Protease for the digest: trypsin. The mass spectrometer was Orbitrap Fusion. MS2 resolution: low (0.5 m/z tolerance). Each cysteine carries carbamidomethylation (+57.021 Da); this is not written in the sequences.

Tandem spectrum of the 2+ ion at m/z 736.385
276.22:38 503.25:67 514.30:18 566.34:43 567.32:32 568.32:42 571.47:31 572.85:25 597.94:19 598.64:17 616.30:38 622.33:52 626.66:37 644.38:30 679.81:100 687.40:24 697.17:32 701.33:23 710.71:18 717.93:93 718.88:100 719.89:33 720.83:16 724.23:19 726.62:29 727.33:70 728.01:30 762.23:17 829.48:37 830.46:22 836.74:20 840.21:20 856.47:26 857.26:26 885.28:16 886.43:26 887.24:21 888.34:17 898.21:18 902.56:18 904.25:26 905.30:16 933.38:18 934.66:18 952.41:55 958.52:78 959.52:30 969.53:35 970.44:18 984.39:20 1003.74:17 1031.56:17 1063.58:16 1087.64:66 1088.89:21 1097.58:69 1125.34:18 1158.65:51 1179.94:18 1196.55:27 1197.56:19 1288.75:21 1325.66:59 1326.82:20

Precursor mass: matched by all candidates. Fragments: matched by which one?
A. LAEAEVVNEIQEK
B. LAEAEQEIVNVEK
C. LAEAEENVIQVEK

The answer is C. Per candidate, the matched b and y ions number 9 for A, 12 for B and 15 for C.

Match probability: 0.99
Peak assignments: [(276.22, "y2"), (503.25, "y4"), (514.30, "b5"), (616.30, "y5"), (644.38, "y11 2+"), (679.81, "y12 2+"), (727.33, "precursor-H2O 2+"), (829.48, "y7"), (830.46, "y7 M+1"), (856.47, "b8"), (958.52, "y8"), (959.52, "y8 M+1"), (969.53, "b9"), (970.44, "b9 M+1"), (1087.64, "y9"), (1097.58, "b10"), (1158.65, "y10"), (1196.55, "b11"), (1197.56, "b11 M+1"), (1325.66, "b12"), (1326.82, "b12 M+1")]